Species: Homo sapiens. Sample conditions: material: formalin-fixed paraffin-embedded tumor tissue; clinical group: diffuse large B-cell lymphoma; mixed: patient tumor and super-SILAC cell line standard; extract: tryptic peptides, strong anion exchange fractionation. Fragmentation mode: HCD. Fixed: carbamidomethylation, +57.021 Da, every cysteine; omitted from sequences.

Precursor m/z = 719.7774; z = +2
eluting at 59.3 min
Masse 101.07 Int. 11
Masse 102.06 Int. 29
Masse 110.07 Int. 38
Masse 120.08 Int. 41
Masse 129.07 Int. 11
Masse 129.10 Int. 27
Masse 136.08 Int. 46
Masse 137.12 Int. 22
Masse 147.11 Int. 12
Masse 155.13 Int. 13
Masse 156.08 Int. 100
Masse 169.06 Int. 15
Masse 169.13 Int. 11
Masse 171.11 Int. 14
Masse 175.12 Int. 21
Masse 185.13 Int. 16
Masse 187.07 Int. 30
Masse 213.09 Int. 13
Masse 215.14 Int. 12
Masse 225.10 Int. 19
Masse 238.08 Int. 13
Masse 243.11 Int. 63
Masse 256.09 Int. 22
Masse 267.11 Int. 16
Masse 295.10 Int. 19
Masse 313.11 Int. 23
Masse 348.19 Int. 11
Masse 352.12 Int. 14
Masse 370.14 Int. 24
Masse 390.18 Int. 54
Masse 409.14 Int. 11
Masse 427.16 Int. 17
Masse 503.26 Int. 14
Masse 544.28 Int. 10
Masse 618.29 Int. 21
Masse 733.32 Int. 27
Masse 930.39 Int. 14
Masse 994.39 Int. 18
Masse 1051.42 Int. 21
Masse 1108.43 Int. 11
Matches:
  EGSGGGGGM(+15.99)DDIFSH (99%)
PTMs: oxidation on M9 | Theoretical neutral mass: 1437.5467 Da | Precursor mass error: -4.5 ppm | Matched intensity: 66% | Backbone bonds with an ion: 10 of 14 | Protein: DnaJ homolog subfamily A member 2 (DNAJA2, O60884) | Species: Homo sapiens | Neutral mass: 1437.540 Da
Peaks accounted for: a1 at 102.06 | imm(H) at 110.07 | imm(F) at 120.08 | y1 at 156.08 | b2-H2O at 169.06 | b2 at 187.07 | y2-H2O at 225.10 | y2 at 243.11 | b3-H2O at 256.09 | b4-H2O at 313.11 | int. IFS at 348.19 | b5-H2O at 370.14 | y3 at 390.18 | b6-H2O at 427.16 | y4 at 503.26 | y5 at 618.29 | y6 at 733.32 | y9-CH4SO at 930.39 | y9 at 994.39 | y10 at 1051.42 | y11 at 1108.43